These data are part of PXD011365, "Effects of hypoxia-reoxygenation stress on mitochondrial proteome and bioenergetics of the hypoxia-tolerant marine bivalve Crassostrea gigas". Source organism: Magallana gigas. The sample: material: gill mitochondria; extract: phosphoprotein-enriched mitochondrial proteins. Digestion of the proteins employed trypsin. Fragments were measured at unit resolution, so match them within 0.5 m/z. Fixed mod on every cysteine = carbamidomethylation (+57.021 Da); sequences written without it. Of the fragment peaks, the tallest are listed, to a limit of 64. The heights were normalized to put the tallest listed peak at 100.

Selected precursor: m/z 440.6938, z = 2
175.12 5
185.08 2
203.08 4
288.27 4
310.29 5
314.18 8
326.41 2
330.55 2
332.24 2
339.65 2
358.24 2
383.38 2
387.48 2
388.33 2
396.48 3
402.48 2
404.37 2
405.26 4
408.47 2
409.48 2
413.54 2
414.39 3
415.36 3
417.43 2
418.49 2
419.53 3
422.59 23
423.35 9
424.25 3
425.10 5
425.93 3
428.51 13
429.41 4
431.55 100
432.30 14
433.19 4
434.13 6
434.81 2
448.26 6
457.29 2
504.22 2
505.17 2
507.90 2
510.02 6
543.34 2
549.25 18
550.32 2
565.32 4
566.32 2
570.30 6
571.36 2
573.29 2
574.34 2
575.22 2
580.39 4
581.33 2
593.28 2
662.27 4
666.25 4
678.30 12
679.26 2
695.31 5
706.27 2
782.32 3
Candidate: DSETCIR, almost certain, 99%
PTMs: only the fixed ones
Elemental formula: C33H57N11O15S
Explained intensity: 47%
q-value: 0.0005
Residues the ladder does not order: D1-S2
Assignments: b2-H2O = 185.08 | b2 = 203.08 | y2 = 288.27 | b3-H2O = 314.18 | b3 = 332.24 | prec-H2O²⁺ = 431.55 | b4 = 433.19 | y3 = 448.26 | y4 = 549.25 | y4 13C = 550.32 | b5-H2O = 575.22 | b5 = 593.28 | y5 = 678.30 | y5 13C = 679.26 | b6 = 706.27